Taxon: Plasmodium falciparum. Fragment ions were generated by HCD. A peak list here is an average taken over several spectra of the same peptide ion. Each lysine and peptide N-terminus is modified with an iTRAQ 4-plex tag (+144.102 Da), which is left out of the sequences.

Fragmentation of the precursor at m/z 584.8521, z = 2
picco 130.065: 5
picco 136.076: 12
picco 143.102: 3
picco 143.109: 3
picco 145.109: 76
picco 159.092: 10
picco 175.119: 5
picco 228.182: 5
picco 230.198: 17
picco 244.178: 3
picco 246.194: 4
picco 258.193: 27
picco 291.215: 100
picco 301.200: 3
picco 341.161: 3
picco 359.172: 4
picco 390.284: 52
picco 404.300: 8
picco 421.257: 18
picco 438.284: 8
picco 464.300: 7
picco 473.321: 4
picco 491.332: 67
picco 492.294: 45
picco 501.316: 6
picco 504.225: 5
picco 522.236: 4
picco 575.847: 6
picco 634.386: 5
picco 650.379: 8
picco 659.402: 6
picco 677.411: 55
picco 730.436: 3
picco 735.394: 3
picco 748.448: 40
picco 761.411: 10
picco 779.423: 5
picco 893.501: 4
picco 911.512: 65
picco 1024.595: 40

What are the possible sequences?
IYAWTVK (almost certain, 99%)

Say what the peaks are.
136.076 = imm. Y; 145.109 = whole tag; 159.092 = imm. W; 230.198 = a(1); 258.193 = b(1); 291.215 = y(1); 341.161 = int AWT-H2O; 359.172 = int AWT; 390.284 = y(2); 421.257 = b(2); 464.300 = a(3); 473.321 = y(3)-H2O; 491.332 = y(3); 492.294 = b(3); 522.236 = int YAWT; 575.847 = parent-H2O²⁺; 659.402 = y(4)-H2O; 677.411 = y(4); 730.436 = y(5)-H2O; 748.448 = y(5); 761.411 = b(5)-H2O; 779.423 = b(5); 893.501 = y(6)-H2O; 911.512 = y(6)

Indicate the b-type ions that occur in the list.
b1, b2, b3 and b5.

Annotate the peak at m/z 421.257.
m/z 421.257 is identified as b(2), representing the first 2 residues (IY), charge 1+.